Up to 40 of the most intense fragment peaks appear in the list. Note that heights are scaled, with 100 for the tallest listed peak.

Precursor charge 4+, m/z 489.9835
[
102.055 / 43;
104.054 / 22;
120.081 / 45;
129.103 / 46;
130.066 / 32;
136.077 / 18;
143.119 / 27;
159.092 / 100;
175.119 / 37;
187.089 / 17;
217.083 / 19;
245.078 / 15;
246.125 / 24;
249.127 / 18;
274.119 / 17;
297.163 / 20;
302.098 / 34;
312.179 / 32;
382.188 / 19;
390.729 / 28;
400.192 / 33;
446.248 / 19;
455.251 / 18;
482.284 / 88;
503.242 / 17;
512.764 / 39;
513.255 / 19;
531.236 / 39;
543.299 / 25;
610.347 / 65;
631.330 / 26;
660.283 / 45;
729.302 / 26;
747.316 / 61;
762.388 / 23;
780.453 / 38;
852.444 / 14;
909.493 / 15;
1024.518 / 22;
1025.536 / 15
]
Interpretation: ERNMESWDEGLQGIHR (confidence 99%)
Chemical formula: C81H125N27O28S; Precursor error: +7.2 ppm; Bond coverage: 11 of 15; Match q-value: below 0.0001; Protein's organism: Acididesulfobacillus acetoxydans; Measured neutral mass: 1955.905 Da
Assignments: a1+ (102.06) | imm. M (104.05) | imm. W (159.09) | y1+ (175.12) | internal-ES (217.08) | internal-DE (245.08) | internal-SW-CO (246.13) | internal-SW (274.12) | y5-NH3++ (297.16) | internal-DEG (302.10) | y2+ (312.18) | b3-H2O+ (382.19) | y7++ (390.73) | b3+ (400.19) | y8-H2O++ (446.25) | y8++ (455.25) | y4+ (482.28) | a4+ (503.24) | y9++ (512.76) | b4+ (531.24) | y5+ (610.35) | b5+ (660.28) | b6-H2O+ (729.30) | b6+ (747.32) | y7+ (780.45) | y8+ (909.49) | y9+ (1024.52)

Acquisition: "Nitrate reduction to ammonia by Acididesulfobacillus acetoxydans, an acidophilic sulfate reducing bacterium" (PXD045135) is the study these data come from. The sample under study is from Acididesulfobacillus acetoxydans. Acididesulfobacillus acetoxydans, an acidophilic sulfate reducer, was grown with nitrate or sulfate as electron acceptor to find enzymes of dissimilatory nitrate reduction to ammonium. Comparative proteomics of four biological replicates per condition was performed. Recorded for this sample: strain: DSM 29876; material: cells; medium: anoxic basal medium with glycerol and yeast extract; time: mid-exponential phase; treatment: nitrate as electron acceptor (20 mM nitrate). Digestion: trypsin. Instrument: Orbitrap Exploris 480; fragmentation: HCD.